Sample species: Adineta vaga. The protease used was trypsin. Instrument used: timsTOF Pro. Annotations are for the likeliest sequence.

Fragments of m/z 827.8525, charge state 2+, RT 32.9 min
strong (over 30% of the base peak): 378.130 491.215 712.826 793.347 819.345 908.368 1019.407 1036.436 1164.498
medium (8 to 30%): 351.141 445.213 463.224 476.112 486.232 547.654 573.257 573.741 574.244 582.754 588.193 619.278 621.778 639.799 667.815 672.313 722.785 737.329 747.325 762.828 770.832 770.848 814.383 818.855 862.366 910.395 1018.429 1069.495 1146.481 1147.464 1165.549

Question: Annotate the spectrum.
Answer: 486.232: y4+; 573.257: y5+ +S; 793.347: y7+ +GY; 908.368: y8+ +N[Deamidated]; 1036.436: y9+ +Q; 1164.498: y10+ +Q; 582.754: y10++; 712.826: y12++ +FL; 378.130: b3+ +DDF; 491.215: b4+ +L; 619.278: b5+ +Q; 747.325: b6+ +Q; 862.366: b7+ +N[Deamidated]; 1018.429: y9-H2O+; 1019.407: y9-NH3+; 1146.481: y10-H2O+; 1147.464: y10-NH3+; 573.741: y10-H2O++; 574.244: y10-NH3++; 463.224: a4+; 818.855: precursor-H2O++; 819.345: precursor-NH3++

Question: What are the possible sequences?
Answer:
- DDFLQQN[Deamidated]GYSSHDK 0.99

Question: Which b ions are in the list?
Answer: b3, b4, b5, b6 and b7.